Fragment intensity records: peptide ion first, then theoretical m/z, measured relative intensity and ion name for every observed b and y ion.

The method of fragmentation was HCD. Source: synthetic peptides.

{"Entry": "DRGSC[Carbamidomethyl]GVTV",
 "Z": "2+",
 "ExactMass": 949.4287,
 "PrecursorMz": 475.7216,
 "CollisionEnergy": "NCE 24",
 "msms": [[118.086,13,"y1"],[219.134,77,"y2"],[272.135,1,"b2"],[317.124,3,"b6^2+"],[318.202,1,"y3"],[366.658,7,"b7^2+"],[375.224,1,"y4"],[416.189,2,"b4"],[417.182,45,"b8^2+"],[535.254,1,"y5"],[576.219,4,"b5"],[633.241,14,"b6"],[679.308,1,"y7"],[732.309,100,"b7"],[833.357,25,"b8"]]}

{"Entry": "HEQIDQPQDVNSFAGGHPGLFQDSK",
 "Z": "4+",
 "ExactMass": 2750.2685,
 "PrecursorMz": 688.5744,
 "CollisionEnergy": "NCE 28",
 "msms": [[147.113,2,"y1"],[234.145,22,"y2"],[254.629,1,"b4^2+"],[267.109,8,"b2"],[312.143,9,"b5^2+"],[349.172,3,"y3"],[376.172,5,"b6^2+"],[395.167,13,"b3"],[424.698,4,"b7^2+"],[446.232,4,"y8^2+"],[454.226,1,"y13^3+"],[477.230,3,"y4"],[488.728,2,"b8^2+"],[508.251,26,"b4"],[514.762,1,"y9^2+"],[543.272,2,"y10^2+"],[546.241,10,"b9^2+"],[571.783,7,"y11^2+"],[595.775,2,"b10^2+"],[607.302,18,"y12^2+"],[623.278,37,"b5"],[635.303,1,"y18^3+"],[653.298,1,"b18^3+"],[667.654,68,"y19^3+"],[680.836,22,"y13^2+"],[696.313,3,"b12^2+"],[724.352,29,"y14^2+"],[737.383,1,"y6"],[751.337,100,"b6"],[781.373,47,"y15^2+"],[794.404,2,"y7"],[830.908,14,"y16^2+"],[848.390,1,"b7"],[888.421,31,"y17^2+"],[891.457,26,"y8"],[952.450,4,"y18^2+"],[976.448,3,"b8"],[1000.977,14,"y19^2+"],[1028.516,1,"y9"],[1085.537,1,"y10"],[1091.475,8,"b9"],[1142.559,5,"y11"],[1190.544,1,"b10"],[1213.596,4,"y12"],[1360.664,1,"y13"],[1447.696,1,"y14"]]}

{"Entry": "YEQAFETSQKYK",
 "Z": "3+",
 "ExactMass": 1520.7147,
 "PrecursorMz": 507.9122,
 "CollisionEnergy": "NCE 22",
 "msms": [[147.113,2,"y1"],[293.113,31,"b2"],[310.176,2,"y2"],[327.184,1,"y5^2+"],[377.708,6,"y6^2+"],[421.172,5,"b3"],[438.271,1,"y3"],[442.230,2,"y7^2+"],[492.209,3,"b4"],[515.764,9,"y8^2+"],[551.282,25,"y9^2+"],[566.330,1,"y4"],[615.312,100,"y10^2+"],[639.277,2,"b5"],[653.362,4,"y5"],[679.833,39,"y11^2+"],[688.312,1,"b11^2+"],[754.409,4,"y6"],[768.320,2,"b6"],[869.368,1,"b7"],[883.452,2,"y7"],[1030.520,1,"y8"],[1101.557,1,"y9"]]}

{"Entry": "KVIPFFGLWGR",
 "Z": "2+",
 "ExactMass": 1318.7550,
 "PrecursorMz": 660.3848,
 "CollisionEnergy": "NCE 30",
 "msms": [[175.119,1,"y1"],[228.171,5,"b2"],[232.140,1,"y2"],[341.255,23,"b3"],[418.220,1,"y3"],[438.307,1,"b4"],[490.261,11,"y8^2+"],[531.304,1,"y4"],[546.803,10,"y9^2+"],[585.376,1,"b5"],[588.325,4,"y5"],[732.444,2,"b6"],[735.394,5,"y6"],[882.462,5,"y7"],[902.550,1,"b8"],[979.515,100,"y8"],[1092.599,18,"y9"],[1145.651,1,"b10"],[1191.667,7,"y10"]]}

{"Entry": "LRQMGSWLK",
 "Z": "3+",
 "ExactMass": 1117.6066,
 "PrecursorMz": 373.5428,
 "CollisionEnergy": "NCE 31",
 "msms": [[147.113,54,"y1"],[199.629,10,"b3^2+"],[260.197,55,"y2"],[270.192,59,"b2"],[398.251,100,"b3"],[446.276,21,"y3"],[503.269,8,"y8^2+"],[529.292,6,"b4"],[533.308,19,"y4"],[586.313,14,"b5"],[590.330,54,"y5"],[673.345,7,"b6"],[859.424,5,"b7"]]}